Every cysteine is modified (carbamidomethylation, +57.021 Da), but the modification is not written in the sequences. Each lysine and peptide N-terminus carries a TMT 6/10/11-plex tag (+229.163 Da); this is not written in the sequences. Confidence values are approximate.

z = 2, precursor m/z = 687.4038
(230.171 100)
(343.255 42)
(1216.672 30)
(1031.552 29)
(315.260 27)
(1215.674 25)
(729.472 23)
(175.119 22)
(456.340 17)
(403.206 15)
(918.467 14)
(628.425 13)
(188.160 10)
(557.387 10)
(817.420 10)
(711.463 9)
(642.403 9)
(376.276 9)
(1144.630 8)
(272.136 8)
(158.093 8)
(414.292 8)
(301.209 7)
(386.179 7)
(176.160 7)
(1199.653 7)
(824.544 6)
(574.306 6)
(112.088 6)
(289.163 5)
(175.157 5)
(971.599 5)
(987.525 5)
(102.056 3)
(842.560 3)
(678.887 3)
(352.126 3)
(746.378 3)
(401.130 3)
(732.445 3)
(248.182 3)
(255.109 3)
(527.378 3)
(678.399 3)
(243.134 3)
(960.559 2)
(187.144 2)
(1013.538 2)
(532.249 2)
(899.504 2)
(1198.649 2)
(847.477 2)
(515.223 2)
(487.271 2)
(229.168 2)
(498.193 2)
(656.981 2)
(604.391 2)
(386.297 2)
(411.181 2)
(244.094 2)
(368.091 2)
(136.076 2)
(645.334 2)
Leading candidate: ILTATIENNR
How sure: 99%
Molecular formula: C56[13C]4H105N16[15N]O19
Bonds covered: 9 of 9
Interpreted peaks: 102.056 [imm E], 112.088 [imm R-NH3], 158.093 [y1-NH3+], 175.119 [y1+], 230.171 [cleaved tag], 243.134 [internal-IE], 244.094 [internal-EN], 272.136 [y2-NH3+], 289.163 [y2+], 315.260 [a1+], 343.255 [b1+], 386.179 [y3-NH3+], 403.206 [y3+], 456.340 [b2+], 515.223 [y4-NH3+], 532.249 [y4+], 557.387 [b3+], 628.425 [b4+], 645.334 [y5+], 678.399 [prec-H2O++], 678.887 [prec-NH3++], 711.463 [b5-H2O+], 729.472 [b5+], 746.378 [y6+], 817.420 [y7+], 824.544 [b6-H2O+], 842.560 [b6+], 918.467 [y8+], 971.599 [b7+], 1013.538 [y9-H2O+], 1031.552 [y9+]
Apparently also in the isolation window: ALIDQEVK (2+, m/z 687.43): 376.276 [y1+], 414.292 [b2+], 527.378 [b3+], 604.391 [y3+], 642.403 [b4+], 732.445 [y4+], 847.477 [y5+], 899.504 [b6+], 960.559 [y6+]

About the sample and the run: Digested with trypsin. MS used: Q Exactive HF.